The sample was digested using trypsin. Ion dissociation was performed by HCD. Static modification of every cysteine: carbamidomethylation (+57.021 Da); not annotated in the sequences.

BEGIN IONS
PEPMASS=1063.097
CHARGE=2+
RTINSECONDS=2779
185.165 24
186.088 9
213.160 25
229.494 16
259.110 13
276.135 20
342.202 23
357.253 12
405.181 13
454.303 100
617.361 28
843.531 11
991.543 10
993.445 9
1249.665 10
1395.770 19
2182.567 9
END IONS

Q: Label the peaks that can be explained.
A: [(357.253, "y3"), (454.303, "y4"), (617.361, "y5"), (843.531, "y7"), (1395.770, "y11"), (213.160, "b2"), (342.202, "b3"), (991.543, "b8"), (185.165, "a2"), (276.135, "FQ internal")]

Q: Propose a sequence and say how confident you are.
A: IVEFQLFNQYIIYPPLK
How sure: very strong
Other contenders: none in contention

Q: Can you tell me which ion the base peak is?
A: The ion y4 accounts for m/z 454.303: the last 4 residues (PPLK), charge 1+.